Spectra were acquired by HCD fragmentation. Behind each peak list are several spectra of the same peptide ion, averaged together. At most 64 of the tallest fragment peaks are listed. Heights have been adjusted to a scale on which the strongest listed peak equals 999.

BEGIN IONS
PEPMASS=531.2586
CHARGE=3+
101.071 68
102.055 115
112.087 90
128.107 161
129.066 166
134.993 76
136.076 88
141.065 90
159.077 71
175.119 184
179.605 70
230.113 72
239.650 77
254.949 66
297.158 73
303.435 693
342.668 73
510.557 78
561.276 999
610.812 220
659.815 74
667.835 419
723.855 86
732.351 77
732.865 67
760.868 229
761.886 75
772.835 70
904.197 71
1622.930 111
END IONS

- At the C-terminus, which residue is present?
  Residue: arginine (R).

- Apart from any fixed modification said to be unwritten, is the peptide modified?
  Negative.

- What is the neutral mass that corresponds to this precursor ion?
  The m/z less the proton mass (1.00728), all multiplied by 3, is 1590.754 Da.

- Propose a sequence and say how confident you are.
  1. AGENVGGWIDDFRR (0.99)

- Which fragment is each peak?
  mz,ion
175.119,y1
239.650,y3^2
297.158,y4^2
561.276,y9^2
610.812,y10^2
667.835,y11^2
732.351,y12^2
760.868,y13^2
129.066,b2
101.071,a2
230.113,a3
102.055,E immonium
112.087,R-NH3 immonium
732.865,y12^2 isotope

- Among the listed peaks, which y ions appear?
  y1, y3, y4, y9, y10, y11, y12 and y13.

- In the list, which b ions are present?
  b2.